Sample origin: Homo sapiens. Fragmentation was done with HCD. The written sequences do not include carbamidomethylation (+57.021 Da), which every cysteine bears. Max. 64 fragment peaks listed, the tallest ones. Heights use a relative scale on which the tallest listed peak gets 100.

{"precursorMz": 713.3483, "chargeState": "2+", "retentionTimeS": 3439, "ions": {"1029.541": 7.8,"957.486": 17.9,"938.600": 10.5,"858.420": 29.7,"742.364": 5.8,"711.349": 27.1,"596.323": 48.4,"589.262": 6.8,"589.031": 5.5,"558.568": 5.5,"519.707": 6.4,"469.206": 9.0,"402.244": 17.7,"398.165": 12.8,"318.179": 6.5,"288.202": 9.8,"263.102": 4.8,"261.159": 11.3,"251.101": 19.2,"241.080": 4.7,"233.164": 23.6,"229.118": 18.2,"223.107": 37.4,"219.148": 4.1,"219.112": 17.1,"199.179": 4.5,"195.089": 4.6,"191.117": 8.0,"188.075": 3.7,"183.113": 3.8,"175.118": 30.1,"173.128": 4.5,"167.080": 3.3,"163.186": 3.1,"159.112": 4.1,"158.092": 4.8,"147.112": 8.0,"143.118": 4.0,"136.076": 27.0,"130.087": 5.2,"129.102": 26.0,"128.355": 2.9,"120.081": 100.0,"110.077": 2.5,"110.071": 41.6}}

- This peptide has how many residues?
  The peptide has 13 residues.

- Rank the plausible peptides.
  SYFAVFDGHGGIR
Chance of being right: 99%

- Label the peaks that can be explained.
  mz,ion
110.071,imm. H
120.081,imm. F
136.076,imm. Y
158.092,y1-NH3
175.118,y1
191.117,internal FA-CO
195.089,internal GH
219.112,internal FA
223.107,a2
251.101,b2
263.102,internal FD
288.202,y2
318.179,internal FAV
398.165,b3
402.244,y4
469.206,b4
596.323,y6
711.349,y7
858.420,y8
957.486,y9

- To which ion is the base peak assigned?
  m/z 120.081 is due to imm. F, that is, the immonium ion of phenylalanine.

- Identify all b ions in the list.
  b2, b3 and b4.